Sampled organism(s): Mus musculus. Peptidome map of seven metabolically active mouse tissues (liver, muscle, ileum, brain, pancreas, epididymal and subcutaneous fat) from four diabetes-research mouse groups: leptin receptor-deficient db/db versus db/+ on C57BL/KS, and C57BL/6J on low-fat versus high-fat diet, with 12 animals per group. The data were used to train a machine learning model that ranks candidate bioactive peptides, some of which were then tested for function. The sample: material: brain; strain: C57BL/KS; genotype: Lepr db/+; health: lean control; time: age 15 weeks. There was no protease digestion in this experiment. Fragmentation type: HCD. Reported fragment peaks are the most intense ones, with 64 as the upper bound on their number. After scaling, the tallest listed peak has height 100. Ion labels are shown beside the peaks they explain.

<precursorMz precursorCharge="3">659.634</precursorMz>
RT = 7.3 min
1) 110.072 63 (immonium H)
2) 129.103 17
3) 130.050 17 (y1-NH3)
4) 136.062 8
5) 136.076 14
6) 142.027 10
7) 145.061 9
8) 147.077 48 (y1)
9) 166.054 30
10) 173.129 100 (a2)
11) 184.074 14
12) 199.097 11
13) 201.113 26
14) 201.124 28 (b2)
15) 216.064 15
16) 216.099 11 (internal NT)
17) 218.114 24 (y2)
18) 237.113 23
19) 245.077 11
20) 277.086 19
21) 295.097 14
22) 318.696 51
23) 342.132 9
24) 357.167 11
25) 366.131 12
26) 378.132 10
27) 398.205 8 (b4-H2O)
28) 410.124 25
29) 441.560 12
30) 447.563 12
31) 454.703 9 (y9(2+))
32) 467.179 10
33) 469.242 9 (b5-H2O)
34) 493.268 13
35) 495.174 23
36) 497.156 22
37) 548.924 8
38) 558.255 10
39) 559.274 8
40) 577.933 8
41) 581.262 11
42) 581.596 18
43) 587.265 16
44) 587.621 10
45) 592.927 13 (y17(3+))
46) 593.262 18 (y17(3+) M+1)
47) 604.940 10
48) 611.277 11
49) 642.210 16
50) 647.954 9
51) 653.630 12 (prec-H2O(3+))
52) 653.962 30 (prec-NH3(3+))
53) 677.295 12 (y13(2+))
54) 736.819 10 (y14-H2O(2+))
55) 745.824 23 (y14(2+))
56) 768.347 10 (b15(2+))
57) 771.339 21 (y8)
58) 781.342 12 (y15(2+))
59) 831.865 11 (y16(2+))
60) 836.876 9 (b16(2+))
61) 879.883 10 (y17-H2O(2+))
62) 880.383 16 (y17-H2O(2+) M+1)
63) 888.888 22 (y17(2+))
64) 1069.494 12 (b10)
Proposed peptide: SLNTAHTTENHGTGNHSAQ, secure
Matched intensity: 50%
Cleavages seen: 11 of 18
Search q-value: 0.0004
Source protein: Serine/threonine-protein phosphatase 2B catalytic subunit beta isoform (Ppp3cb, P48453)
Protein's organism: Mus musculus
Measured neutral mass: 1975.880 Da